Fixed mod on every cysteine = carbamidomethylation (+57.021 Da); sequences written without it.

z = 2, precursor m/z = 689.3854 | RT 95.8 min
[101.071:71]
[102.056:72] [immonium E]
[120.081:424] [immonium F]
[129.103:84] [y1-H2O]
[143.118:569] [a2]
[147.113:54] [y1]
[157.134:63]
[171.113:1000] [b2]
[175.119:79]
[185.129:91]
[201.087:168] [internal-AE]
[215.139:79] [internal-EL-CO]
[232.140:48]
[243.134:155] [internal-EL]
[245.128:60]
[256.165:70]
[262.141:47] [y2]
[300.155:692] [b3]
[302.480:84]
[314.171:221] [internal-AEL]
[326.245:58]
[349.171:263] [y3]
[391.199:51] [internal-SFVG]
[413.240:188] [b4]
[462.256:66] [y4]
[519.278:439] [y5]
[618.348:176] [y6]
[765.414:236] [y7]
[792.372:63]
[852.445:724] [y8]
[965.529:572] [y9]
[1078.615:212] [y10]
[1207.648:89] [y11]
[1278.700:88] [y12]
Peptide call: VAELLSFVGLSDK [0.99]
Modified residues: none
Molecular formula: C63H104N14O20
Calculated monoisotopic mass: 1376.7551 Da
Intensity explained: 91%
Backbone bonds with an ion: 12 of 12
Precursor neutral mass: 1376.756 Da
Residues whose order the peaks leave open: none

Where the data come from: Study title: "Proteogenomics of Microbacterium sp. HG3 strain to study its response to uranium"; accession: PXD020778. Species: Microbacterium sp. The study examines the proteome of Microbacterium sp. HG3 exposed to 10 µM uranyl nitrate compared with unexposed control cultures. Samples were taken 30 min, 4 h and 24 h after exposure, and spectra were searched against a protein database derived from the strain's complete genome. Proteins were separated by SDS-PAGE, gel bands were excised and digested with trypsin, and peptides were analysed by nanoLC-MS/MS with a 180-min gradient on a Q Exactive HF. The sample: strain: HG3. The digest was prepared with trypsin. Instrument = Q Exactive HF.